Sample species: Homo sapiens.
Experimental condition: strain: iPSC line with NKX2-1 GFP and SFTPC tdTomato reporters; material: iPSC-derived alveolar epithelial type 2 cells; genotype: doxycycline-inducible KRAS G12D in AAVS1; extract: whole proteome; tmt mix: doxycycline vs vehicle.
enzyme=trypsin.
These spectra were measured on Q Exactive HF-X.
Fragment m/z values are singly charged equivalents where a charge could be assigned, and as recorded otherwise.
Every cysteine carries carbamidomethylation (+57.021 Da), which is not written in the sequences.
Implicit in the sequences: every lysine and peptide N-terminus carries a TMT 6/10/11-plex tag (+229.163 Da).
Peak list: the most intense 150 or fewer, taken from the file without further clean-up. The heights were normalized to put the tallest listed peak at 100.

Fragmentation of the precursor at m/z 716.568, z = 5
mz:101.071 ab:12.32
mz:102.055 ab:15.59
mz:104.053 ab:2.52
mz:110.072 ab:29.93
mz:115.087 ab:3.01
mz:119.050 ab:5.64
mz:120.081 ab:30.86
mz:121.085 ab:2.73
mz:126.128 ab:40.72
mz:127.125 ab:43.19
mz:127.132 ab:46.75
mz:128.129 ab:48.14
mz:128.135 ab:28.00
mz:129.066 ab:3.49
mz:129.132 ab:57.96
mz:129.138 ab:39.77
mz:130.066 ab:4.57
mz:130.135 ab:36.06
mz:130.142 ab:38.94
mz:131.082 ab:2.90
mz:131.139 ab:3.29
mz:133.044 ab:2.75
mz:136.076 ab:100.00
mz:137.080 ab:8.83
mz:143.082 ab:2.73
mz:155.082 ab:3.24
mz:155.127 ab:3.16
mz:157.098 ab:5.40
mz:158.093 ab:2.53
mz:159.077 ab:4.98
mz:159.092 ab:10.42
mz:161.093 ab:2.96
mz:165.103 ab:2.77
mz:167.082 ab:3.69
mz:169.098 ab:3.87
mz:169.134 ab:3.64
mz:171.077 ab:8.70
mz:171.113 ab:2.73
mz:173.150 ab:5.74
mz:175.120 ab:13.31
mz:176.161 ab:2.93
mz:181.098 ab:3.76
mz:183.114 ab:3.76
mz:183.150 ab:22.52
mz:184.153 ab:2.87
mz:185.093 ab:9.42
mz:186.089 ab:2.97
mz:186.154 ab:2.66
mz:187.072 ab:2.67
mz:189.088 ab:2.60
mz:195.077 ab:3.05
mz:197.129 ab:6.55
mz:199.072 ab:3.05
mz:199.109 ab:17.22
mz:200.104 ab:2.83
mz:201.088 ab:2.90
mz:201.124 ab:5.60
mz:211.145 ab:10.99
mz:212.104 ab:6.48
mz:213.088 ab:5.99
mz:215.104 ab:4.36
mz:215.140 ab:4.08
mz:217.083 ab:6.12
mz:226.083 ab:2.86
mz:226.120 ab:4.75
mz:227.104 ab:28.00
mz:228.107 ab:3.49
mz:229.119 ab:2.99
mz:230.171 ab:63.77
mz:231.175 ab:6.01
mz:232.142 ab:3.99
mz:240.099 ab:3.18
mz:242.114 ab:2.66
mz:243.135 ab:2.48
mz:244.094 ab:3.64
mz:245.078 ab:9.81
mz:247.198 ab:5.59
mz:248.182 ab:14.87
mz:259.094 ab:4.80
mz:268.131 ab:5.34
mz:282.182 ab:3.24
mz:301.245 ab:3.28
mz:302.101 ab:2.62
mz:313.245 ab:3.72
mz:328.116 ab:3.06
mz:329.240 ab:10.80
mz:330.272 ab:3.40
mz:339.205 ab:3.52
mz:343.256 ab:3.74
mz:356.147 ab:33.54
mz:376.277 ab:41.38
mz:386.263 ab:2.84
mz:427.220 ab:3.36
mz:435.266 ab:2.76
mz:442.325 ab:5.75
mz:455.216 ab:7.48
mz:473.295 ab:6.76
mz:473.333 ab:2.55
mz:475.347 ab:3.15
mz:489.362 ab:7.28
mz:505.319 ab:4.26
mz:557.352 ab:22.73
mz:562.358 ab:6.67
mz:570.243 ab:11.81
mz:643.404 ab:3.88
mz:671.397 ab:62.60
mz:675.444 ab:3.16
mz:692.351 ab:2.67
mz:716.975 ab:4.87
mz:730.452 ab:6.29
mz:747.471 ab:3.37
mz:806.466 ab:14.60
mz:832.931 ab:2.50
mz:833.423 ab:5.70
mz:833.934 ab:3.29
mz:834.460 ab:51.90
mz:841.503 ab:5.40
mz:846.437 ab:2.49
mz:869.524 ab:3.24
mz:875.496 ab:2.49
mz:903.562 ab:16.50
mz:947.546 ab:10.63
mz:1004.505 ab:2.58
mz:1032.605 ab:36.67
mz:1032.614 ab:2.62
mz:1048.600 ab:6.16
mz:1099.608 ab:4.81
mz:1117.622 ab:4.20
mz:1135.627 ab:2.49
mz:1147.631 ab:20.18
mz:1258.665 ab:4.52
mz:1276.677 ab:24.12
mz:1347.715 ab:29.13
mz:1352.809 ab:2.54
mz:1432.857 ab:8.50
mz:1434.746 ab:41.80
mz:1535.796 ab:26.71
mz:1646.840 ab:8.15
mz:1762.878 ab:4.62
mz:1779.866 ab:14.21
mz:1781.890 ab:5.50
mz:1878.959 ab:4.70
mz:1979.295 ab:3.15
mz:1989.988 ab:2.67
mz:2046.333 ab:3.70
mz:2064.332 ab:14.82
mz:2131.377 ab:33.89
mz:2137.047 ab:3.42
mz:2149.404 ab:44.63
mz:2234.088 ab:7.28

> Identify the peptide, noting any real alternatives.
VLDNYLTSPLPEEVDETSAEDEGVSQRK
Match confidence: 99%

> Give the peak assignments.
101.071,immonium Q
102.055,immonium E
126.128,tag reporter
127.125,tag reporter
127.132,tag reporter
128.129,tag reporter
128.135,tag reporter
129.132,tag reporter
129.138,tag reporter
130.135,tag reporter
130.142,tag reporter
131.082,internal-SA-CO
131.139,tag reporter
136.076,immonium Y
137.080,immonium Y isotope
157.098,internal-GV
159.077,internal-SA
161.093,internal-TS-CO
167.082,internal-SP-H2O
171.077,internal-TS-H2O
183.150,internal-PL-CO
184.153,internal-PL-CO isotope
185.093,internal-SP
187.072,internal-EG
189.088,internal-TS
197.129,internal-LT-H2O
199.109,internal-PE-CO
201.088,internal-AE
201.124,internal-LD-CO
211.145,internal-PL
215.104,internal-VD
215.140,internal-LT
217.083,internal-DE-CO
227.104,internal-PE
228.107,internal-PE isotope
229.119,internal-LD
230.171,whole tag
231.175,whole tag isotope
245.078,internal-DE
259.094,internal-EE
301.245,a1
302.101,internal-DEG
329.240,b1
356.147,internal-PEE
376.277,y1
442.325,b2
455.216,internal-PEEV
557.352,b3
570.243,internal-PEEVD
643.404,a4
671.397,b4
730.452,y4-NH3
747.471,y4
806.466,a5
834.460,b5
903.562,y6
947.546,b6
1032.605,y7
1048.600,b7
1117.622,b8-H2O
1135.627,b8
1147.631,y8
1258.665,y9-H2O
1276.677,y9
1347.715,y10
1434.746,y11
1535.796,y12
1646.840,y13-H2O
1779.866,y14
2234.088,y18

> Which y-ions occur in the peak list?
y1, y4, y6, y7, y8, y9, y10, y11, y12, y14 and y18.

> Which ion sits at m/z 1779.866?
At m/z 1779.866 the ion is y14, which denotes the last 14 residues (DETSAEDEGVSQRK), charge 1+.

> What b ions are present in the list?
b1, b2, b3, b4, b5, b6, b7 and b8.

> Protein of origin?
Chloride intracellular channel protein 1 (CLIC1, O00299), residues 139 to 166.